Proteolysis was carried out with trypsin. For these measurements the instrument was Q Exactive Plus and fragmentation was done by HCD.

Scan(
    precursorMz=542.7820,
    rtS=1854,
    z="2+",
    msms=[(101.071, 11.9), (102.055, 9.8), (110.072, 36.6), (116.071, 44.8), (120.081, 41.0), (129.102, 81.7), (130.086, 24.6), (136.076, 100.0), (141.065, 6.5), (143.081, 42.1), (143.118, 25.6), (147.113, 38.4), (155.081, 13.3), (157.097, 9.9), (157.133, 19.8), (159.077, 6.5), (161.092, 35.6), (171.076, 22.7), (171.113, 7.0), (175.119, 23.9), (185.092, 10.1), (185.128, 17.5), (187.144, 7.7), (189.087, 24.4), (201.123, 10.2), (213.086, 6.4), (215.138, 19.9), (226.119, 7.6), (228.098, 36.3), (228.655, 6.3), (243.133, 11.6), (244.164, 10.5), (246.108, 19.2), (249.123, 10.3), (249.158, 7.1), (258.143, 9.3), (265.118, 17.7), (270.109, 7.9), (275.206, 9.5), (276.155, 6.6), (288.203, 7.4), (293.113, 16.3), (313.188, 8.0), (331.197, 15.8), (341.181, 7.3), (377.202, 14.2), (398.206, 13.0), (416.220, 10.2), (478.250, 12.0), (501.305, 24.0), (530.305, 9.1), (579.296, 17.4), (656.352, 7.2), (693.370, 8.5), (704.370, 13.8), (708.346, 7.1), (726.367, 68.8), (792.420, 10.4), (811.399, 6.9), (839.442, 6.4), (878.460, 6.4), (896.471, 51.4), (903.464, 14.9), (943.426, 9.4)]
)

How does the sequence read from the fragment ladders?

Neutral mass 1083.549 Da (precursor m/z 542.7820, 2+).

y series, read from the C-terminus, starting from water plus a proton (19.018):
y1 147.113: +128.095 = K
y2 276.155: +129.042 = E
y3 377.202: +101.047 = T
y4 478.250: +101.048 = T
y5 579.296: +101.046 = T
y6 726.367: +147.071 = F
y7 839.442: +113.075 = L/I
y8 896.471: +57.029 = G
Step from the final y ion to the whole peptide (MH+): 188.09 = perhaps S + T (order unknown)

In the b series, reading runs from the N-terminus and begins at a proton (1.007):
b2 189.087: +188.080 = perhaps G + M, or S + T (order unknown)
b3 246.108: +57.021 = G

These singly charged ions give only part of the sequence: [188.080 Da]GLFTTTEK. Leu and Ile weigh the same, so both are written L.

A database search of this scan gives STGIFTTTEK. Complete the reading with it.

ST accounts for the 188.080 gap (calc. 188.080).
Total: 1083.545 Da calculated, 1083.549 Da from the precursor.

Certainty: 99%
Fragment annotation: y1 at 147.113, y2 at 276.155, y3 at 377.202, y4 at 478.250, y5 at 579.296, y6 at 726.367, y7 at 839.442, y8 at 896.471, b2 at 189.087, b3 at 246.108, y1-H2O at 129.102, y1-NH3 at 130.086, y2-H2O at 258.143, y8-H2O at 878.460, b2-H2O at 171.076, b3-H2O at 228.098, b4-H2O at 341.181, a2 at 161.092, imm. E at 102.055, imm. F at 120.081